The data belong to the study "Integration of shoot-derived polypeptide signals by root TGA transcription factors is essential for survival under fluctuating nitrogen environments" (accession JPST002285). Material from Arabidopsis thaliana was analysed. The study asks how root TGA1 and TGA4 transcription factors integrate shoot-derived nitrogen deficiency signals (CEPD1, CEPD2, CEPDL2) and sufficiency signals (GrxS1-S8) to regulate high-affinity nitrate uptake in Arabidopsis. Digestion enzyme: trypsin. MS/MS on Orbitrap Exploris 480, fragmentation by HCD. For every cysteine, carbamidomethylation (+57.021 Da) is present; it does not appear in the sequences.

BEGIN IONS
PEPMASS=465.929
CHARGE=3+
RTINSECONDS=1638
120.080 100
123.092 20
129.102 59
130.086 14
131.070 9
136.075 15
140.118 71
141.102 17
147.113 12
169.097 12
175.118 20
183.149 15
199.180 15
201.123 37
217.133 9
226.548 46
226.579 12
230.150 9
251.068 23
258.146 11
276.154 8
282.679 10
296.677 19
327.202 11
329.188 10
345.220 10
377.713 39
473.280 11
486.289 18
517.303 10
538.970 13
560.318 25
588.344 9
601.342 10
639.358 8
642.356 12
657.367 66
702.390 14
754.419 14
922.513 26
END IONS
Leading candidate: FPTKPAPPSQAVR (99%)
Modified residues: none | Molecular formula: C64H102N18O17 | Calculated monoisotopic mass: 1394.7670 Da | Intensity explained: 47% | Bond coverage: 7 of 12 | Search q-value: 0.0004 | Source protein: RGG repeats nuclear RNA binding protein C (RGGC, Q9LVT8) | Residues: 43-55 | Measured neutral mass: 1394.765 Da | Residues whose order the peaks leave open: F1-K4, P5-A6, A11-V12
Labelled peaks:
immonium F 120.080
internal PA-CO 141.102
internal PA 169.097
y1 175.118
a2 217.133
internal TK 230.150
internal PTK 327.202
y6^2+ 329.188
y3 345.220
y7^2+ 377.713
y4 473.280
y10-NH3^2+ 517.303
y5 560.318
y6-H2O 639.358
b6 642.356
y6 657.367
y7 754.419
y9 922.513